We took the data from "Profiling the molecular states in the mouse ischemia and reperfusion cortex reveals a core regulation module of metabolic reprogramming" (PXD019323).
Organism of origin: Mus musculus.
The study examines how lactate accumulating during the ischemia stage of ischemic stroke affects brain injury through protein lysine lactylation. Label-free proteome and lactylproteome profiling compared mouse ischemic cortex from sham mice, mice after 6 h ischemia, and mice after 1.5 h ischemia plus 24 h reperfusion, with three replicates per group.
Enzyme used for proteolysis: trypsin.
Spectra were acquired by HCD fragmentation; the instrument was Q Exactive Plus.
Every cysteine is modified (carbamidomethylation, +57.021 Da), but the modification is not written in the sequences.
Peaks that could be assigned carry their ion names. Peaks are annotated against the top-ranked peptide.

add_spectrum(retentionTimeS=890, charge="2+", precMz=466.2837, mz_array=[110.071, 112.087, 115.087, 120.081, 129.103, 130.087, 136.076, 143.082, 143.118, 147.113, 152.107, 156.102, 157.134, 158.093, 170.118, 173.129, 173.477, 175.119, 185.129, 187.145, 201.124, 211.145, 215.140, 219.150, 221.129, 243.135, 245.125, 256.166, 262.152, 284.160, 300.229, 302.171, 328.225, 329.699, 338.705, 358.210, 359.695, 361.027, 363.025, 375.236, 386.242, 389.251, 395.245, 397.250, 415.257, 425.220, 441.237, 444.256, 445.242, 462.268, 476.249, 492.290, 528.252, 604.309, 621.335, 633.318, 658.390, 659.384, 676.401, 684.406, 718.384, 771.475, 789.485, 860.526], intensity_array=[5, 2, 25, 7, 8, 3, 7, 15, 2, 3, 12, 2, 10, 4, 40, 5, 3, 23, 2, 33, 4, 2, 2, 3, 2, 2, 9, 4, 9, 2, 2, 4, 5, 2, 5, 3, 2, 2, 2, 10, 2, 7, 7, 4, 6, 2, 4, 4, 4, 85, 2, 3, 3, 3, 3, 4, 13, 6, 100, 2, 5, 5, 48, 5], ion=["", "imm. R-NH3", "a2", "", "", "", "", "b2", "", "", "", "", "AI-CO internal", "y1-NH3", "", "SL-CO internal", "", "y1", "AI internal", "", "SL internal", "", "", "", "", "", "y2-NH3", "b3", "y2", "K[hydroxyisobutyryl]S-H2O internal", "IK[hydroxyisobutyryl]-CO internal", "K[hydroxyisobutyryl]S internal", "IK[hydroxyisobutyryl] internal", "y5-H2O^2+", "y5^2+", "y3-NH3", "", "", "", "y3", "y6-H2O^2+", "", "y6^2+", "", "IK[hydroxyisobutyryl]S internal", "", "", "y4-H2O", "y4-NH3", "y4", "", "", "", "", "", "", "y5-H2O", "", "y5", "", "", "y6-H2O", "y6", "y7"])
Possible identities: {"AAIK[hydroxyisobutyryl]SLSR": "90%"}
Formula: C40H74N12O13
Precursor error: +3.2 ppm
Bond coverage: 7 of 7
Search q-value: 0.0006
Observed mass: 930.553 Da
Residues the ladder does not order: none